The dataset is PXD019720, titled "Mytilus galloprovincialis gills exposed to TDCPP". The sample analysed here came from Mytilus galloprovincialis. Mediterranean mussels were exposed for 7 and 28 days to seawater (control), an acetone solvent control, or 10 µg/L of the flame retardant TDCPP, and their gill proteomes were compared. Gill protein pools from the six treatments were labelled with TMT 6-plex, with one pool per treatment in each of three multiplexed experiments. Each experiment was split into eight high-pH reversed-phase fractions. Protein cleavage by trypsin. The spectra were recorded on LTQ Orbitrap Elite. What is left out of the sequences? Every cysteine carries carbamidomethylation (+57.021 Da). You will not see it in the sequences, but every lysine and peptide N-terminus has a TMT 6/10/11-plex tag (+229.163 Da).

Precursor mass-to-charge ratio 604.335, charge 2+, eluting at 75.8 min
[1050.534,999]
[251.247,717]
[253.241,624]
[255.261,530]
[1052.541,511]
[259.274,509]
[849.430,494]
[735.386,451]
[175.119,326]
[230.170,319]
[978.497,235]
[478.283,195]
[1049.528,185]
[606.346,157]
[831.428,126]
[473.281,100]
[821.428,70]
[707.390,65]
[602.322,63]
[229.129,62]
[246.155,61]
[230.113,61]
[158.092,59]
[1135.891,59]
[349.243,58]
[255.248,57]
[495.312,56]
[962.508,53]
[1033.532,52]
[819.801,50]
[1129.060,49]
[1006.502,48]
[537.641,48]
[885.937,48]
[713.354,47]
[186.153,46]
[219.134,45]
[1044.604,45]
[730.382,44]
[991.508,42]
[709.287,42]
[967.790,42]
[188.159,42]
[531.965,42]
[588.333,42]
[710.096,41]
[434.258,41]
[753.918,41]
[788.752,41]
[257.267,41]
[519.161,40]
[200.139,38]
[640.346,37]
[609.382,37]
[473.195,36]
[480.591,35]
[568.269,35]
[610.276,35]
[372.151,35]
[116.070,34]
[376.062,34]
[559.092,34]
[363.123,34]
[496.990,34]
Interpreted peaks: 158.092 y1-NH3 | 175.119 y1 | 229.129 y2-NH3 | 230.170 tag ion | 246.155 y2 | 349.243 a1 | 372.151 internal-QEN | 473.195 internal-TQEN | 473.281 y4 | 478.283 b2 | 588.333 b3-H2O | 602.322 y5 | 606.346 b3 | 707.390 a4 | 713.354 y6-NH3 | 730.382 y6 | 735.386 b4 | 821.428 a5 | 831.428 y7 | 849.430 b5 | 962.508 b6 | 1033.532 b7
Interpretation: FTQENIAR - secure
Modifications: only the fixed ones
Chemical formula: C50[13C]4H87N14[15N]O16
Explained intensity: 34%
Cleavages seen: 7 of 7
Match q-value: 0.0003
Species: Mytilus galloprovincialis
Precursor neutral mass: 1206.655 Da